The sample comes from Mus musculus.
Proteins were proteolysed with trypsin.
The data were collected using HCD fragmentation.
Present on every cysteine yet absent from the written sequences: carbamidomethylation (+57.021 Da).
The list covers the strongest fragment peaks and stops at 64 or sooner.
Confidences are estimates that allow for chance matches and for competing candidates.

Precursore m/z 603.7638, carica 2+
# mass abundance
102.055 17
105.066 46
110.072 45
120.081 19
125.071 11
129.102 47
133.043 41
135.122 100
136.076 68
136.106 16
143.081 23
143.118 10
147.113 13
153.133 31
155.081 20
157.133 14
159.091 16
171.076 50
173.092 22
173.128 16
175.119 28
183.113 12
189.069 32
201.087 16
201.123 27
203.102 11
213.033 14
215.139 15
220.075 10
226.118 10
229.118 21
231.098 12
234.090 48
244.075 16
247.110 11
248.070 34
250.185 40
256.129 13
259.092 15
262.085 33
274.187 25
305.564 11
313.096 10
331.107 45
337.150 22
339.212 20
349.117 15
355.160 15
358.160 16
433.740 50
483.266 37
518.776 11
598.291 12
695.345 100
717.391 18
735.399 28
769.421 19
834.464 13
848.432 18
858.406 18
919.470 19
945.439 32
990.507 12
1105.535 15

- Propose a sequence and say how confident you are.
  CTSYPDGSWK[+6.0201]
P(correct): 99%

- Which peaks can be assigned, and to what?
  133.043 [a1]; 135.122 [y1-H2O]; 136.076 [Y immonium]; 136.106 [y1-NH3]; 153.133 [y1]; 159.091 [W immonium]; 234.090 [a2]; 244.075 [b2-H2O]; 262.085 [b2]; 331.107 [b3-H2O]; 339.212 [y2]; 349.117 [b3]; 483.266 [y4]; 598.291 [y5]; 695.345 [y6]; 858.406 [y7]; 945.439 [y8]

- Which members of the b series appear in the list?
  b2 and b3.

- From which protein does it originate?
  Thrombospondin-1 (Thbs1, P35441), residues 562 to 571.